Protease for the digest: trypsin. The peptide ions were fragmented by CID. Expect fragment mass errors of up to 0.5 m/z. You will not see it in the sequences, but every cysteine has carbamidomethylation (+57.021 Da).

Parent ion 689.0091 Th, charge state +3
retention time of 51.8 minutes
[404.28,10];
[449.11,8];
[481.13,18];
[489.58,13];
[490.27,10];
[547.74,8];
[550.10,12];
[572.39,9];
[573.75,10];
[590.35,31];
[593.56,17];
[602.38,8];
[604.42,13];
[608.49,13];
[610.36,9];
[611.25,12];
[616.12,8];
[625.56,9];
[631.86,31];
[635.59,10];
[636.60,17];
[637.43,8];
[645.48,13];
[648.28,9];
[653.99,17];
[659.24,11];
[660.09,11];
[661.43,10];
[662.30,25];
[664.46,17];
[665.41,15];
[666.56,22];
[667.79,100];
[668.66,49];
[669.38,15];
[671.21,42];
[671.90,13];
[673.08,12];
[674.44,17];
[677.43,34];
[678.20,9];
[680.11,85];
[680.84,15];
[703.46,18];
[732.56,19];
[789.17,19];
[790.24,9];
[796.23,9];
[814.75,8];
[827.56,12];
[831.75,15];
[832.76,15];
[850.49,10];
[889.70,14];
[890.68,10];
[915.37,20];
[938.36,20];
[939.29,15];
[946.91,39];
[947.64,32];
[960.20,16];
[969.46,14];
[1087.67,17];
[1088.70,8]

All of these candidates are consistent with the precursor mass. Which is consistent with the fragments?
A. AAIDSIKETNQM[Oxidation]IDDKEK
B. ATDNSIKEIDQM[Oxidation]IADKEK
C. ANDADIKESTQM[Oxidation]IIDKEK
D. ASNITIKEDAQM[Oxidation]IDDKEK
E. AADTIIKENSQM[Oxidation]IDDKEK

Answer: B
Per candidate, the matched b and y ions number 4 for A, 17 for B, 6 for C, 8 for D and 4 for E.

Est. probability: 0.99
Identified fragments: 404.28 = y3 | 590.35 = y5 | 703.46 = y6 | 850.49 = y7 | 732.56 = y12^2 | 789.17 = y13^2 | 889.70 = y15^2 | 946.91 = y16^2 | 631.86 = y16^3 | 602.38 = b6 | 1087.67 = b10 | 608.49 = b11^2 | 960.20 = b17^2 | 572.39 = y5-H2O | 1088.70 = b10 iso1